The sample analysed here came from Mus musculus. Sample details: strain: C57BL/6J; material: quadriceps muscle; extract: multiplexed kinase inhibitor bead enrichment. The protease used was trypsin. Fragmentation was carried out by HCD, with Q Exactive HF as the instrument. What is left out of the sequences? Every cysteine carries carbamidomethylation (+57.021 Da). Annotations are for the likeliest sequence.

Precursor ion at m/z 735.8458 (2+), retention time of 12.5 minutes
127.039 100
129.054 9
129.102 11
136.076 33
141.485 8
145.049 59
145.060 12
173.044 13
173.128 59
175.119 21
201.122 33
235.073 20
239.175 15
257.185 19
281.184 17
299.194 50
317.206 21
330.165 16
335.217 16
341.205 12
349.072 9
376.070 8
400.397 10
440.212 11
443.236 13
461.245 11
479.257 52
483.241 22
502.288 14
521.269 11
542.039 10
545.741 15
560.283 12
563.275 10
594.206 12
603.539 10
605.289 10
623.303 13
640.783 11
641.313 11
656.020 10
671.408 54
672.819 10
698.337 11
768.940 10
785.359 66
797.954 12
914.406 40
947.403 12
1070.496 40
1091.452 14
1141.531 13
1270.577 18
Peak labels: 785.359 y8; 173.128 a2; 1070.496 y11; 914.406 y9; 201.122 b2; 483.241 y5; 175.119 y1; 1270.577 y13; 330.165 b3; 1141.531 y12; 440.212 b5-H2O; 698.337 y7
Proposed peptide: TVEAGVESSQGGGHR - 0.99
Cleavages seen: 8 of 14
From protein: Ryanodine receptor 1 (Ryr1, E9PZQ0)
Organism: Mus musculus
Measured neutral mass: 1469.677 Da
Specificity: one end was not made by the enzyme